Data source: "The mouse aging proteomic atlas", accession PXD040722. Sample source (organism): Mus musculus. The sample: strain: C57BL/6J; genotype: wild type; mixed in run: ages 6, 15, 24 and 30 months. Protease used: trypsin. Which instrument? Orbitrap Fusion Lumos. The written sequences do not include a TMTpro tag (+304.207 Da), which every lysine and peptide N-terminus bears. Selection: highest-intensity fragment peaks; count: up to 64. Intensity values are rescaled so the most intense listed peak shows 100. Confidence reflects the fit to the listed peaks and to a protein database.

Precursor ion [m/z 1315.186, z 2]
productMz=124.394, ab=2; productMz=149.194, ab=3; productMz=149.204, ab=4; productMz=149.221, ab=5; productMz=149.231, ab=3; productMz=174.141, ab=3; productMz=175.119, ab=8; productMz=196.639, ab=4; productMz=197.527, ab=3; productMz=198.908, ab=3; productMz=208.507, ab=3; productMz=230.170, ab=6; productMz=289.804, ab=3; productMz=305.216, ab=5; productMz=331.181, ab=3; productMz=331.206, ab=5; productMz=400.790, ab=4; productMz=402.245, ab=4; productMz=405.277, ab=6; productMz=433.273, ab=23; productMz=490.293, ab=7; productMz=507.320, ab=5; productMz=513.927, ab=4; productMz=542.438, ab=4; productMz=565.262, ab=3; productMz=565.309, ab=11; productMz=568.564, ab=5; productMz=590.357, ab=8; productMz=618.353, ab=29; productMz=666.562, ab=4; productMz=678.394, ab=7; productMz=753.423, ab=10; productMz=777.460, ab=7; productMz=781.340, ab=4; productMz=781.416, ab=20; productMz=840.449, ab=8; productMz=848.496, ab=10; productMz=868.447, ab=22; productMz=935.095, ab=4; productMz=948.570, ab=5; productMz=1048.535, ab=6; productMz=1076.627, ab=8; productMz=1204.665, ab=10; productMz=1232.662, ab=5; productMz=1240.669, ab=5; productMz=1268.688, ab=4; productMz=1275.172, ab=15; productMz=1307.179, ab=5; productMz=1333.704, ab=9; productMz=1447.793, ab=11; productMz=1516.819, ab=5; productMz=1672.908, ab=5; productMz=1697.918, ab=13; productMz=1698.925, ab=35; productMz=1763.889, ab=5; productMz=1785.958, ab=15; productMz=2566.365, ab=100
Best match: QGQYSPM[+15.9949]AIEEQVAVIYAGVR
Reliability: near certain
Formula: C110[13C]7H186N28[15N]2O36S | Calculated monoisotopic mass: 2628.3542 Da | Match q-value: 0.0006 | Taxon: Mus musculus | Precursor neutral mass: 2628.357 Da
Peak assignments:
productMz=124.394, ab=2, annotation=unassigned; productMz=149.194, ab=3, annotation=unassigned; productMz=149.204, ab=4, annotation=unassigned; productMz=149.221, ab=5, annotation=unassigned; productMz=149.231, ab=3, annotation=unassigned; productMz=174.141, ab=3, annotation=unassigned; productMz=175.119, ab=8, annotation=y1; productMz=196.639, ab=4, annotation=unassigned; productMz=197.527, ab=3, annotation=unassigned; productMz=198.908, ab=3, annotation=unassigned; productMz=208.507, ab=3, annotation=unassigned; productMz=230.170, ab=6, annotation=unassigned; productMz=289.804, ab=3, annotation=unassigned; productMz=305.216, ab=5, annotation=cleaved tag; productMz=331.181, ab=3, annotation=unassigned; productMz=331.206, ab=5, annotation=y3; productMz=400.790, ab=4, annotation=unassigned; productMz=402.245, ab=4, annotation=y4; productMz=405.277, ab=6, annotation=a1; productMz=433.273, ab=23, annotation=b1; productMz=490.293, ab=7, annotation=b2; productMz=507.320, ab=5, annotation=unassigned; productMz=513.927, ab=4, annotation=unassigned; productMz=542.438, ab=4, annotation=unassigned; productMz=565.262, ab=3, annotation=unassigned; productMz=565.309, ab=11, annotation=y5; productMz=568.564, ab=5, annotation=unassigned; productMz=590.357, ab=8, annotation=a3; productMz=618.353, ab=29, annotation=b3; productMz=666.562, ab=4, annotation=unassigned; productMz=678.394, ab=7, annotation=y6; productMz=753.423, ab=10, annotation=a4; productMz=777.460, ab=7, annotation=y7; productMz=781.340, ab=4, annotation=unassigned; productMz=781.416, ab=20, annotation=b4; productMz=840.449, ab=8, annotation=a5; productMz=848.496, ab=10, annotation=y8; productMz=868.447, ab=22, annotation=b5; productMz=935.095, ab=4, annotation=unassigned; productMz=948.570, ab=5, annotation=unassigned; productMz=1048.535, ab=6, annotation=b7-CH4SO; productMz=1076.627, ab=8, annotation=unassigned; productMz=1204.665, ab=10, annotation=y11; productMz=1232.662, ab=5, annotation=b9-CH4SO; productMz=1240.669, ab=5, annotation=unassigned; productMz=1268.688, ab=4, annotation=unassigned; productMz=1275.172, ab=15, annotation=unassigned; productMz=1307.179, ab=5, annotation=unassigned; productMz=1333.704, ab=9, annotation=y12; productMz=1447.793, ab=11, annotation=unassigned; productMz=1516.819, ab=5, annotation=unassigned; productMz=1672.908, ab=5, annotation=unassigned; productMz=1697.918, ab=13, annotation=y16-CH4SO; productMz=1698.925, ab=35, annotation=unassigned; productMz=1763.889, ab=5, annotation=unassigned; productMz=1785.958, ab=15, annotation=unassigned; productMz=2566.365, ab=100, annotation=unassigned